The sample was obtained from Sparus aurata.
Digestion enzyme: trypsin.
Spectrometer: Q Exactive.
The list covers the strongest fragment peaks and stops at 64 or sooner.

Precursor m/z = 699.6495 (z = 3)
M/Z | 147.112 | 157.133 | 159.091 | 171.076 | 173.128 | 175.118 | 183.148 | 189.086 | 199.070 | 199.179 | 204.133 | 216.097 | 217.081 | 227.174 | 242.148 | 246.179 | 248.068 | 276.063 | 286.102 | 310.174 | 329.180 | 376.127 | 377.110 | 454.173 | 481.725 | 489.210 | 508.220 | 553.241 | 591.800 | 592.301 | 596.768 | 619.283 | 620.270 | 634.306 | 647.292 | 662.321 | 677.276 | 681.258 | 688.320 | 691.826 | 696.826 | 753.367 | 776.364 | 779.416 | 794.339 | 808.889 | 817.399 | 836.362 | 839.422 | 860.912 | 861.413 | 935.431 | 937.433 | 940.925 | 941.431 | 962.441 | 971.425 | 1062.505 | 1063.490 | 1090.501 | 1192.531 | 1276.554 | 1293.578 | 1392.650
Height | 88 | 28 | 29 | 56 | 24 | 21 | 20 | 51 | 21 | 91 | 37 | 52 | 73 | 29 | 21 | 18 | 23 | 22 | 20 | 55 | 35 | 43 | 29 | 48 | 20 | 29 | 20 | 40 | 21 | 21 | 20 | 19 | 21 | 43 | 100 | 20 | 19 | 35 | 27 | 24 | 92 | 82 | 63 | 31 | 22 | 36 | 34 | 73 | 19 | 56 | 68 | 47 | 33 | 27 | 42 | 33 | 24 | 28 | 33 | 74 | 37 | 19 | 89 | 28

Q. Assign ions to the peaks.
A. y1 +K (147.11), y2 +G (204.13), y5 +RC(cam)N (634.31), y7 +SD (836.36), y8 +V (935.43), y9 +Q (1063.49), y10 +E (1192.53), y10++ (596.77), y11 +T (1293.58), y11++ (647.29), y12 +V (1392.65), y12++ (696.83), y13++ +L (753.37), y14++ +Q (817.40), y15++ +S (860.91), y16++ +C(cam) (940.93), b2 +TD (217.08), b3 +C(cam) (377.11), y11-NH3 (1276.55), y14-NH3++ (808.89), b2-H2O (199.07), a2 (189.09), int(SQ) (216.10), int(QL) (242.15), int(C(cam)S) (248.07), int(DC(cam)) (276.06), int(SQL) (329.18), int(C(cam)SQ) (376.13), int(C(cam)SQL) (489.21), y15++ isotope (861.41), y16++ isotope (941.43)

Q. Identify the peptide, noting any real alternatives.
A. TDC(cam)SQLVTEQVSDRC(cam)NGK [99%]

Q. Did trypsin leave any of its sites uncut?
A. Number missed: 1, directly after R14.

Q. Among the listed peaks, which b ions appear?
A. b2 and b3.

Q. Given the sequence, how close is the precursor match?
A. The calculated value is m/z 699.6494, and the resulting error is +0.2 ppm.